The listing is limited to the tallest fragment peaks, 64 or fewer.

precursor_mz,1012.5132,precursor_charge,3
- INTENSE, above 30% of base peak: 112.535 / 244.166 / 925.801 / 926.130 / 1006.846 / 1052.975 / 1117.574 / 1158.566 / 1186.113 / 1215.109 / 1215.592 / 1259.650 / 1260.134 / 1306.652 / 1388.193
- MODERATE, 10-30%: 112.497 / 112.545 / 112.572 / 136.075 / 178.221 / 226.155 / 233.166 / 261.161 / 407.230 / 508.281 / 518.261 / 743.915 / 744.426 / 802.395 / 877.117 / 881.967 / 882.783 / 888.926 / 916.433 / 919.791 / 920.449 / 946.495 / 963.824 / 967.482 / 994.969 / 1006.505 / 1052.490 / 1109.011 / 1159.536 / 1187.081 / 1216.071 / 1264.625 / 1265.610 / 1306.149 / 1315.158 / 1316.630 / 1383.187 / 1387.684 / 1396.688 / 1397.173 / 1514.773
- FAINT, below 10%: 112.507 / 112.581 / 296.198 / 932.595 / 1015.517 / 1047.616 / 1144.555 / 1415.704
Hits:
1. FIEQFHNVEEFEARPDDLVIVTYPK (confident, 99%)
Modified residues: none | Chemical formula: C141H207N33O42 | Calculated monoisotopic mass: 3034.5076 Da | Mass error: +3.3 ppm | Matched intensity: 69% | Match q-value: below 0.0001 | Measured neutral mass: 3034.518 Da
Fragment annotation: y2 = 244.166 | y23+++ isotope = 926.130 | y20++ = 1186.113 | y23++ = 1388.193 | b19++ = 1158.566 | b22-NH3++ = 1306.652 | prec-NH3+++ = 1006.846 | y19++ = 1117.574 | y23+++ = 925.801 | b20++ = 1215.109 | y21++ = 1259.650 | y13++ = 743.915 | b22-H2O++ = 1306.149 | a2 = 233.166 | b22++ = 1315.158 | y3 = 407.230 | b23-H2O++ = 1387.684 | b18++ = 1109.011 | prec-H2O+++ = 1006.505 | b17++ = 1052.490 | b2 = 261.161 | b6 = 802.395 | immonium Y = 136.075 | b4 = 518.261 | b21++ = 1264.625 | b23++ = 1396.688 | y22+++ = 882.783 | b16++ = 994.969 | y4 = 508.281 | y15++ = 881.967 | y2-H2O = 226.155 | b14++ = 888.926 | b7 = 916.433 | y16++ = 946.495 | b8 = 1015.517 | y8 = 932.595 | b9 = 1144.555 | y9 = 1047.616

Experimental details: The digestion used trypsin. Acquisition: HCD on Orbitrap Fusion Lumos.